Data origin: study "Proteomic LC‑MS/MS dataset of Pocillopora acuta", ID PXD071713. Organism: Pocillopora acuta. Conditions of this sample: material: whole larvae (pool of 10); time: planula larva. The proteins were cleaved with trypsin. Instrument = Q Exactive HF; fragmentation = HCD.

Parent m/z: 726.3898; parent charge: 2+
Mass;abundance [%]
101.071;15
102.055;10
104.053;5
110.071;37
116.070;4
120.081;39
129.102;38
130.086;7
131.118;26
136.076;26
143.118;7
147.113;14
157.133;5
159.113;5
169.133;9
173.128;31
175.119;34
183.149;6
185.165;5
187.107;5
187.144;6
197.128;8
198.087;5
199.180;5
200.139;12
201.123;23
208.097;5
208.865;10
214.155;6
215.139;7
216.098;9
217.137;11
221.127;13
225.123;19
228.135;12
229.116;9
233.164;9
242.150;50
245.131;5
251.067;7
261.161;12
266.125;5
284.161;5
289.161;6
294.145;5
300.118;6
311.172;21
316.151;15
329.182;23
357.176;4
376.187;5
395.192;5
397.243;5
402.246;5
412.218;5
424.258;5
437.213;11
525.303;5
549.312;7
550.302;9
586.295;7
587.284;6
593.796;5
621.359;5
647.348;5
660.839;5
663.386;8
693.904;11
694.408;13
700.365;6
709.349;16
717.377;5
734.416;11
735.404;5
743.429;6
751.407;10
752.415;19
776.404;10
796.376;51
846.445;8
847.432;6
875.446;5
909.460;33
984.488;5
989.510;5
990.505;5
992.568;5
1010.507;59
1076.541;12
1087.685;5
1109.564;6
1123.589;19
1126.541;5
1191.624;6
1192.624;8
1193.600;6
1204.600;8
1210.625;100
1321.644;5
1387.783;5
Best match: IQSLTISC[Carbamidomethyl]FLNR (confidence 99%)
Mods: carbamidomethylation on C8
Formula: C63H106N18O19S
Matched intensity: 54%
Backbone bonds with an ion: 10 of 11
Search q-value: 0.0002
Observed mass: 1450.765 Da
Order not shown by the fragments: I1-Q2
Identified fragments: 1210.625 = y10, 1010.507 = y8, 796.376 = y6, 242.150 = b2, 120.081 = F immonium, 175.119 = y1, 909.460 = y7, 173.128 = SL-CO internal, 201.123 = SL internal, 329.182 = b3, 311.172 = b3-H2O, 225.123 = b2-NH3, 1123.589 = y9, 709.349 = y5, 101.071 = Q immonium, 200.139 = LN-CO internal, 261.161 = FL internal, 228.135 = LN internal, 233.164 = FL-CO internal, 216.098 = QS internal, 197.128 = LT-H2O internal, 549.312 = y4, 215.139 = LT internal, 1193.600 = y10-NH3, 187.144 = LT-CO internal, 289.161 = y2, 743.429 = b7, 214.155 = a2, 402.246 = y3, 660.839 = y11-H2O^2, 1321.644 = y11-NH3, 198.087 = QS-H2O internal, 525.303 = b5-H2O, 717.377 = parent-H2O^2, 424.258 = b4-H2O